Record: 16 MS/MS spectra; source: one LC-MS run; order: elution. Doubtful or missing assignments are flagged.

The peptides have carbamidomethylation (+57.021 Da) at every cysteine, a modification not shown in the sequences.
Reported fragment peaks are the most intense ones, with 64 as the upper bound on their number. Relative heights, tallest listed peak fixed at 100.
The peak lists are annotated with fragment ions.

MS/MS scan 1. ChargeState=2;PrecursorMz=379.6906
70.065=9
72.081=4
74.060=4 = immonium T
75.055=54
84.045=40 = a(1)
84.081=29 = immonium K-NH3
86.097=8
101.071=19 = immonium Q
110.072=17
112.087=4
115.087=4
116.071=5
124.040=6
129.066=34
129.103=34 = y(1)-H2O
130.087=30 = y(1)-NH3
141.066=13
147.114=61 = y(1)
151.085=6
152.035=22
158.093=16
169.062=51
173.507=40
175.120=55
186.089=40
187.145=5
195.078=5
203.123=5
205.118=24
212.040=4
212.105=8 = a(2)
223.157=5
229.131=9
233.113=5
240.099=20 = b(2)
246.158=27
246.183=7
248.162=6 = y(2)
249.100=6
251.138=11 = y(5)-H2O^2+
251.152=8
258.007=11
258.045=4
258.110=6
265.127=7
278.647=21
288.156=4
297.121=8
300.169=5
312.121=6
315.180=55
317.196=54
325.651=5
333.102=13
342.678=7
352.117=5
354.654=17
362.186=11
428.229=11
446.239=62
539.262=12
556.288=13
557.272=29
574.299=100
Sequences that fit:
#1 [Gln->pyro-Glu]-QQAAETK 90%
Molecular formula: C31H51N9O13; Observed mass: 757.367 Da

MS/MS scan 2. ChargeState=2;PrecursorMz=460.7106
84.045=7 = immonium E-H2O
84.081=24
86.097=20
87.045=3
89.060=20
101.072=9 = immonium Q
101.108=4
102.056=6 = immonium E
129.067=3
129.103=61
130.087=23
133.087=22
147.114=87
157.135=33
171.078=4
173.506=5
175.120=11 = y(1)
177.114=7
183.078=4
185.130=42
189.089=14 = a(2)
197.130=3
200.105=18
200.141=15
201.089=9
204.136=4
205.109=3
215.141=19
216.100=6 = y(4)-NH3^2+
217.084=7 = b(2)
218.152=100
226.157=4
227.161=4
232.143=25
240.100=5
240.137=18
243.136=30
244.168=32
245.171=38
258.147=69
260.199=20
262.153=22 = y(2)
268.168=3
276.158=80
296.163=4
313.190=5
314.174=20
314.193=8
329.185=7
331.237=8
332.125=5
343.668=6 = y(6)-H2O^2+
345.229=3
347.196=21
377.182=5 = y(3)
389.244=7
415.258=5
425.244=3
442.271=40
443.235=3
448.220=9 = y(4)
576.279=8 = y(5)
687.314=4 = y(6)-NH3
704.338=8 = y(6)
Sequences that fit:
#1 SEQQADSR 90%
Molecular formula: C34H57N13O17; Observed mass: 919.407 Da

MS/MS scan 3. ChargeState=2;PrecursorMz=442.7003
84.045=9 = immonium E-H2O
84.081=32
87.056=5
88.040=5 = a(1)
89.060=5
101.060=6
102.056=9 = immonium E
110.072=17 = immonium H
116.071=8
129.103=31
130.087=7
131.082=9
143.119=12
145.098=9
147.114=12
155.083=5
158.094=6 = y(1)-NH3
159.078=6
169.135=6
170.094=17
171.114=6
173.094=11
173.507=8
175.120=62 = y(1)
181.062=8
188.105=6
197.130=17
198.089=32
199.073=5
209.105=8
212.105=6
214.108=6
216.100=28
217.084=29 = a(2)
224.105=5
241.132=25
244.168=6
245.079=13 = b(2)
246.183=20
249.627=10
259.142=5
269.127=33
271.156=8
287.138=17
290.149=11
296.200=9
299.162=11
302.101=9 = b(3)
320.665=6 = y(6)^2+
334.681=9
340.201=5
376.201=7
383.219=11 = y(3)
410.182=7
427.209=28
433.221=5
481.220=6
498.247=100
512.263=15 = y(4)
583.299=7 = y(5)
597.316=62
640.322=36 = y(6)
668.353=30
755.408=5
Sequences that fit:
#1 DEGAEAHR 99%
Molecular formula: C34H53N13O15; Observed mass: 883.386 Da

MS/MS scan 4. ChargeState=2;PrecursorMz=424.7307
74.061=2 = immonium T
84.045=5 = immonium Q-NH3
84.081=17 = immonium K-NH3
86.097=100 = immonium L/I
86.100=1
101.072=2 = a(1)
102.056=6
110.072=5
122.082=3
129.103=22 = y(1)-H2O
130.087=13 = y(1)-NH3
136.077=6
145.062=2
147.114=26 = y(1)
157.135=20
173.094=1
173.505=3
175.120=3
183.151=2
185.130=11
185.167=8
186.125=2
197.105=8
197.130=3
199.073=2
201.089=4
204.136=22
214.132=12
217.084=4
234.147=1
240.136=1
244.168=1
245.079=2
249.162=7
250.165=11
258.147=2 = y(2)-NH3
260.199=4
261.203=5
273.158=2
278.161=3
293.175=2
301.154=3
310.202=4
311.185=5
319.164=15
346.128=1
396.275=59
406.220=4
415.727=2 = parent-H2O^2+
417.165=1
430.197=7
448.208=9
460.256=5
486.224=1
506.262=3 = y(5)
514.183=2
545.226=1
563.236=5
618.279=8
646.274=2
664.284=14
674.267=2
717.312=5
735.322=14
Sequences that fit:
#1 QTLGSSQK 85%
Molecular formula: C34H61N11O14; Observed mass: 847.447 Da

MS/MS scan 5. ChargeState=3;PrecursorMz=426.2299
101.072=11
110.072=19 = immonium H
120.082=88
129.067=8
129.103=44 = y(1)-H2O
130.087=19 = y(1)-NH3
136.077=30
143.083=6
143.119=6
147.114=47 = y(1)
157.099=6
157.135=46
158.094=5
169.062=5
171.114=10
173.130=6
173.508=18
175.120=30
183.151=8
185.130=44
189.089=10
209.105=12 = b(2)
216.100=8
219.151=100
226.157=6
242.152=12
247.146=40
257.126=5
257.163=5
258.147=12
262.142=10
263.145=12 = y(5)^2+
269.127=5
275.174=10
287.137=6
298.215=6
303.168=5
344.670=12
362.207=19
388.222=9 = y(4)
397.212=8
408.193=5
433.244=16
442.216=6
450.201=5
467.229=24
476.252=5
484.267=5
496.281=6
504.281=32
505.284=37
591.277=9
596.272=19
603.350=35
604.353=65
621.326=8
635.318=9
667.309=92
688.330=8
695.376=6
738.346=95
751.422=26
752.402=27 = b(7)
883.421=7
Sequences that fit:
#1 AHLESLTHPGSK 90%
Molecular formula: C55H89N17O18; Observed mass: 1275.668 Da
Likely also present: VFVAASQK, 2+, precursor 425.25. Ions: b(2) 247.146, y(2) 275.174, y(3) 362.207, y(4) 433.244, y(5) 504.281, y(6) 603.350

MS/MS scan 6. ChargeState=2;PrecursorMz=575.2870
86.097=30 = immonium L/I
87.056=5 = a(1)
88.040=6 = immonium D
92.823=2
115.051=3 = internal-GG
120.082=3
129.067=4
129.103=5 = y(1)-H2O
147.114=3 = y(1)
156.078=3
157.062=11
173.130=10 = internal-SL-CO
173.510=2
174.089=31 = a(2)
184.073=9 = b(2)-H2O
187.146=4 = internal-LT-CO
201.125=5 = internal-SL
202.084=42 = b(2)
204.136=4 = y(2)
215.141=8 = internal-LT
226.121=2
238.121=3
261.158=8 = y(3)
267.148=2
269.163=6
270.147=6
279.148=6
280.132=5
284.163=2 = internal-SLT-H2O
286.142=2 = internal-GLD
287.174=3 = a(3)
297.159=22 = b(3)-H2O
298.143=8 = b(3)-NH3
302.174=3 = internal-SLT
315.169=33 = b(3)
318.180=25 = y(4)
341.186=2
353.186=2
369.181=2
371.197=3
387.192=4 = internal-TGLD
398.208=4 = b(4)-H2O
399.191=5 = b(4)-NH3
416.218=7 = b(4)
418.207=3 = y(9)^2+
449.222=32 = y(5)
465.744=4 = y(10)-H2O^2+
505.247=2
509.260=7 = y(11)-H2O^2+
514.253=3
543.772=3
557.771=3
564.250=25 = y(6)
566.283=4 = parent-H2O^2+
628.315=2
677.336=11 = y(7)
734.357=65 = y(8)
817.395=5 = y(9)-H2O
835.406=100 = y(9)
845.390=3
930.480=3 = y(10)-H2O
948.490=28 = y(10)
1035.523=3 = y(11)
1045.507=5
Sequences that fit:
#1 NSLTGLDMGGGK 99%
Molecular formula: C46H80N14O18S; Observed mass: 1148.559 Da

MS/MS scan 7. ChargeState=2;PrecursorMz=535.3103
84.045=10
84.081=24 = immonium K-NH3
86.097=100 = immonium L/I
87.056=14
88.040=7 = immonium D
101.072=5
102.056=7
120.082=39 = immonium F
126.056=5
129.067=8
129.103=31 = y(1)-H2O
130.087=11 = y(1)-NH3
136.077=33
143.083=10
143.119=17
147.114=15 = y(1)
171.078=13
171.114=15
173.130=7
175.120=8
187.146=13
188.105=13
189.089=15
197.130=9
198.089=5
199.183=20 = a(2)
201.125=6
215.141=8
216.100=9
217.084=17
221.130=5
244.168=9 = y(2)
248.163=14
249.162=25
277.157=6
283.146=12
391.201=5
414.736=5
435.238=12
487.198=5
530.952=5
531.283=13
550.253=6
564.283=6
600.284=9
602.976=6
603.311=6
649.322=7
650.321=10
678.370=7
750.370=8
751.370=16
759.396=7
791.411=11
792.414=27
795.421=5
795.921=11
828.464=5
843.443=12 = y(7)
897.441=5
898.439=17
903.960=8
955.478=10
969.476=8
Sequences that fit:
#1 LISDHFLPK 90%
Molecular formula: C51H80N12O13; Observed mass: 1068.606 Da

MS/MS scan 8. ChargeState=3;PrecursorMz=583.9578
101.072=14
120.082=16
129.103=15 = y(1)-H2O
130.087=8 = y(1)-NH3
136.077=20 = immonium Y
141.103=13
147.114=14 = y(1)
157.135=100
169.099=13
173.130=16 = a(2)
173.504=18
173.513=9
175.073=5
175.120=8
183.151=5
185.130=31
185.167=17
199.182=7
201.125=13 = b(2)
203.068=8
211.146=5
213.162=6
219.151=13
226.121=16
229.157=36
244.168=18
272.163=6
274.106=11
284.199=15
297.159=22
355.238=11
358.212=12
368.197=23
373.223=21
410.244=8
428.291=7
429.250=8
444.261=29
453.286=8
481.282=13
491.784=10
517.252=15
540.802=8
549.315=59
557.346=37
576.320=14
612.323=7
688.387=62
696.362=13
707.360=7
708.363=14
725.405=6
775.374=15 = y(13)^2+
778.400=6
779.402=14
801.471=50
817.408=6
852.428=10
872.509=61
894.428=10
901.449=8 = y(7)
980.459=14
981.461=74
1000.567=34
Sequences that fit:
#1 LSPEDAHVLNNSYYK 60%
Observed mass: 1748.852 Da

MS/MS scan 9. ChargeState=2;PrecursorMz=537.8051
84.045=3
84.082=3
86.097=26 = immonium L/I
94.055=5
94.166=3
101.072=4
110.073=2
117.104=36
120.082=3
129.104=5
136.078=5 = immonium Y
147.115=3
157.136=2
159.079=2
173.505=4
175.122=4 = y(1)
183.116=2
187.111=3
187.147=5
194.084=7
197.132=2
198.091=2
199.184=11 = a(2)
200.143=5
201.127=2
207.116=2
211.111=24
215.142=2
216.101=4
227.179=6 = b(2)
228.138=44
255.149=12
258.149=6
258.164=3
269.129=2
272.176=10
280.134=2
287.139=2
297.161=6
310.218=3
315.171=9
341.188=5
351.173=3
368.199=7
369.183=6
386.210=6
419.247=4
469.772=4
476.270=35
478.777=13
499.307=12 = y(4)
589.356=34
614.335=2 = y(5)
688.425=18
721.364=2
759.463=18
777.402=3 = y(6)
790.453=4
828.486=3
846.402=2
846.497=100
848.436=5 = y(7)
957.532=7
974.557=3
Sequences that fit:
#1 LLAYDPINR 90%
Molecular formula: C49H79N13O14; Observed mass: 1073.596 Da

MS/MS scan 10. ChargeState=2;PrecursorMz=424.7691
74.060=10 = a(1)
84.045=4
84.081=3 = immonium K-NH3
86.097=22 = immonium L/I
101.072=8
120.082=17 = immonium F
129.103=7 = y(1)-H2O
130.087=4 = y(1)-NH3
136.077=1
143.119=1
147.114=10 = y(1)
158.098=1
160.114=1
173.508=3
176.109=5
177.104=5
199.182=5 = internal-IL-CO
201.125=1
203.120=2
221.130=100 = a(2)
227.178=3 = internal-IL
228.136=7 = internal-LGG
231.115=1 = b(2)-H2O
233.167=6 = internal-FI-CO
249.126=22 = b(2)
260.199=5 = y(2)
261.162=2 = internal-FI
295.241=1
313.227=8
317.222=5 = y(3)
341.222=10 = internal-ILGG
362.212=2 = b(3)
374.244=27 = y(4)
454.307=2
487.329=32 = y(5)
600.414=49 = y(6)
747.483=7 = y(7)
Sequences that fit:
#1 TFILGGLK 99%
Molecular formula: C41H69N9O10; Observed mass: 847.524 Da

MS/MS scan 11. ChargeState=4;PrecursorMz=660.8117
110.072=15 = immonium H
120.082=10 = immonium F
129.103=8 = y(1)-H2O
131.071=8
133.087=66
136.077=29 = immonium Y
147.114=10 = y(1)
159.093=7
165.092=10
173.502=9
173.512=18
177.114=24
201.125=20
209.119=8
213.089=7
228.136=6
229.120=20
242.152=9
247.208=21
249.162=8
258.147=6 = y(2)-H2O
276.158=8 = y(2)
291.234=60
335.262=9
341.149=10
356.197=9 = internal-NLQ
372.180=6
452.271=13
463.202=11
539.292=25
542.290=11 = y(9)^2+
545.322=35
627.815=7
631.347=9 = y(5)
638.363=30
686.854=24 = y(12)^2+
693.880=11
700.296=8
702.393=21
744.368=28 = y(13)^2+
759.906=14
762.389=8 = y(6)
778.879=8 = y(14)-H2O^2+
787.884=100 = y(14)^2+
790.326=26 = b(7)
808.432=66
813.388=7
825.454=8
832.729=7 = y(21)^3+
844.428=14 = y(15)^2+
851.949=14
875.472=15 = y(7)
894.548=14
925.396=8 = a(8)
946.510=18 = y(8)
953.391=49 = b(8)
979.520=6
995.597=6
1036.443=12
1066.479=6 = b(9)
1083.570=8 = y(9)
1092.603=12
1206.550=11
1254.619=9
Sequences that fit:
#1 GSTMHFEYISDSTTHALMNLQEK 99%
Molecular formula: C113H174N30O39S2; Observed mass: 2639.218 Da

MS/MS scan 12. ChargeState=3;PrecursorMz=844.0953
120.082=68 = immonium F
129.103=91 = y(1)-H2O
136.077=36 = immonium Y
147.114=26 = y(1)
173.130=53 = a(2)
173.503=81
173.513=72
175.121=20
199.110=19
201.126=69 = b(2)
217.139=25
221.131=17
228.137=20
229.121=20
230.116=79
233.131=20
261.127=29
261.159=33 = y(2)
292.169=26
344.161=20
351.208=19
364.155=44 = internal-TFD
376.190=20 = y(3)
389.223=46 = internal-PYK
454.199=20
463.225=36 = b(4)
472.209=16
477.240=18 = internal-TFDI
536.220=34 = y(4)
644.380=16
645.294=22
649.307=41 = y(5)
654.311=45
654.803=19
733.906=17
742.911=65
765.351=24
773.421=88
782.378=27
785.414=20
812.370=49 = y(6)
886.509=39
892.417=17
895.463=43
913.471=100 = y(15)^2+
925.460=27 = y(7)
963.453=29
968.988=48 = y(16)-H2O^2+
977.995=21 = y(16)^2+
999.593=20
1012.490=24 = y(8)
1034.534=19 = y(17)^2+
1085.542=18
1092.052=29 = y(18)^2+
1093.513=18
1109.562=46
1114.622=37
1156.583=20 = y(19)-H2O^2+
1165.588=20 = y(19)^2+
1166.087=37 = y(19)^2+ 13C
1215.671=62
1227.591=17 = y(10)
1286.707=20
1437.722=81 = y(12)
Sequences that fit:
#1 VTFDIEPYKPINTSLYLCDNK 99%
Molecular formula: C115H176N26O36S; Observed mass: 2529.264 Da

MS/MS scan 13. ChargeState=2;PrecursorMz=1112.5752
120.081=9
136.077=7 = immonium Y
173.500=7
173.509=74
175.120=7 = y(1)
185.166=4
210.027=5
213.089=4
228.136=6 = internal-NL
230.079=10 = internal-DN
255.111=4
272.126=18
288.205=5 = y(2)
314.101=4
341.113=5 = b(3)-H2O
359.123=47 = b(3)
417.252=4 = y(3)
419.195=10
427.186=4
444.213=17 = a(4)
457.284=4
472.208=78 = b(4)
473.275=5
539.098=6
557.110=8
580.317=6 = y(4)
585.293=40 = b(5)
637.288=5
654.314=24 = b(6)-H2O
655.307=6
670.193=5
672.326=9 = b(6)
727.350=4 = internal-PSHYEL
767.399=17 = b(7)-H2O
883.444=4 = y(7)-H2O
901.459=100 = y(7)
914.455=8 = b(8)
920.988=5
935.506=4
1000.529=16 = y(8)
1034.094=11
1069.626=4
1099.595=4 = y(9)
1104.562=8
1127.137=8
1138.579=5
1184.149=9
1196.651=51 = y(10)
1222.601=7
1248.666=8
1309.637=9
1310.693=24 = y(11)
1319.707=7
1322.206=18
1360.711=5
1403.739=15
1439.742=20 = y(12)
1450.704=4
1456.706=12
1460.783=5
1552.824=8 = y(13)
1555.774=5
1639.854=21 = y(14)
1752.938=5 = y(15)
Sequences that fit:
#1 [Acetyl]-SDNLLSLENPVVPSHYELR 99%
Molecular formula: C98H154N26O33; Observed mass: 2223.136 Da

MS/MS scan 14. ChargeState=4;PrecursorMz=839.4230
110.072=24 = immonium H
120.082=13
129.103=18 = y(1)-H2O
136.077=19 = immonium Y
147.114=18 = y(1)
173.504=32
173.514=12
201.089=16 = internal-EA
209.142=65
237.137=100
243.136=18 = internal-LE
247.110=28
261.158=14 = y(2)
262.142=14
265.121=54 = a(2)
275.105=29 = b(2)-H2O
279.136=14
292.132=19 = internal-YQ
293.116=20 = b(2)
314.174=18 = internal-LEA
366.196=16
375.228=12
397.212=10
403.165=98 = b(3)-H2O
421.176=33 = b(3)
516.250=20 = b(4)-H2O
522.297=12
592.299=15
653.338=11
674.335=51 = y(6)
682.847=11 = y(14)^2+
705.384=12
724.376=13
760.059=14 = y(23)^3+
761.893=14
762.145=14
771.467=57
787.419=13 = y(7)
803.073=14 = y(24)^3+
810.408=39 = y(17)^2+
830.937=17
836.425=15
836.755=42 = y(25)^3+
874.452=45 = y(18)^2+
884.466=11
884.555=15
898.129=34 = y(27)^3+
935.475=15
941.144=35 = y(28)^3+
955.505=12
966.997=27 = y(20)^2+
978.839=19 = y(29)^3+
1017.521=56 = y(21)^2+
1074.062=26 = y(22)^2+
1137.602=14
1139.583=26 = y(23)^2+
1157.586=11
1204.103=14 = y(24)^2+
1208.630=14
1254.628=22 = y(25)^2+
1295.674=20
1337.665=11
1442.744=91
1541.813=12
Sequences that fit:
#1 EYQLEALTEMLTGQKPTGPGGAASHLPNAMNK 99%
Molecular formula: C144H232N40O48S2; Observed mass: 3353.663 Da
Likely also present: HVFSATQLAAMFIDK, 2+, precursor 839.94. Ions: b(2) 237.137, y(2) 262.142, y(3) 375.228, y(4) 522.297, y(5) 653.338, y(6) 724.376, b(8) 884.466, b(9) 955.505, y(10) 1137.602, b(11) 1157.586, y(12) 1295.674, y(13) 1442.744, y(14) 1541.813

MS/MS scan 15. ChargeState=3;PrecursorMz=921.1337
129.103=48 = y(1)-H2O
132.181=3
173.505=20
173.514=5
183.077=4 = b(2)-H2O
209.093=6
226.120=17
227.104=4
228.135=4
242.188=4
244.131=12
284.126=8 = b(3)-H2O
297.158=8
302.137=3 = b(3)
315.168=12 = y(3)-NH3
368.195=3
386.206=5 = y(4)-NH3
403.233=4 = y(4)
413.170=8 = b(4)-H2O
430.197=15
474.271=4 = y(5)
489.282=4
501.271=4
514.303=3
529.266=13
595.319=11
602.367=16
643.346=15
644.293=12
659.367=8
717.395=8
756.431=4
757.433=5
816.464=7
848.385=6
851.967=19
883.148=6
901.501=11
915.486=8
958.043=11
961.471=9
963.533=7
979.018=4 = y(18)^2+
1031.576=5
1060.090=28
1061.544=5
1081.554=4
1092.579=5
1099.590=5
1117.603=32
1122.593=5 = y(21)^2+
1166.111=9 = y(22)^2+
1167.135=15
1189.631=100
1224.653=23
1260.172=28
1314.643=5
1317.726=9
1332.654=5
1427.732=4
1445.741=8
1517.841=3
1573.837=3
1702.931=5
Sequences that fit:
#1 [Acetyl]-SATESSSIFTLSHNSNLQDILAANAK 60%
Observed mass: 2760.379 Da

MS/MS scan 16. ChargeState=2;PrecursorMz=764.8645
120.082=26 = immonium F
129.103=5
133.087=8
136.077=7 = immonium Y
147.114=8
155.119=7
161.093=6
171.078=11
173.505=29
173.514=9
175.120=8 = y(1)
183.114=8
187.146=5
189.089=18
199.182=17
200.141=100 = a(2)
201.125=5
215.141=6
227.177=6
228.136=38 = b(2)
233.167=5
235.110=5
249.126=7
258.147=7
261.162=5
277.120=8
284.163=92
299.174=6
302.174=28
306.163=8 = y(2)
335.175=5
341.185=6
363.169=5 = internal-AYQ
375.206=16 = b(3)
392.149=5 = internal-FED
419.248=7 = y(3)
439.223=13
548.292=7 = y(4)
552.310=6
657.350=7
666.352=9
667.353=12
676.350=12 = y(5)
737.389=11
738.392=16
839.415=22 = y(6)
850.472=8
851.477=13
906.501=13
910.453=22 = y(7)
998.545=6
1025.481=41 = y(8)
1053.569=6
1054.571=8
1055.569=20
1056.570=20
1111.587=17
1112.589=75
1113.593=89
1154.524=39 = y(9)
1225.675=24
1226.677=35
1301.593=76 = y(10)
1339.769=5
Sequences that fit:
#1 NIFEDAYQEIMR 99%
Molecular formula: C67H101N17O22S; Observed mass: 1527.714 Da
Likely also present: STIIGGFLANLYEK, 2+, precursor 763.42. Ions: y(1) 147.114, b(2) 189.089, b(3) 302.174, y(3) 439.223, y(4) 552.310, y(5) 666.352, y(6) 737.389, y(7) 850.472, y(9) 1054.571, y(10) 1111.587

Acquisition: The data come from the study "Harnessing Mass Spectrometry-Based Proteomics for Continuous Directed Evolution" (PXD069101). The biological source of the sample is Saccharomyces cerevisiae. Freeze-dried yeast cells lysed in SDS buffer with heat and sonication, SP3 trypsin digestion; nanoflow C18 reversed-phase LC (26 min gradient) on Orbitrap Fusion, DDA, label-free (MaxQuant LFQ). Sample conditions: method: nano C18 LC, Orbitrap Fusion DDA, label-free. The enzyme used for digestion was trypsin. Peptide fragmentation: HCD.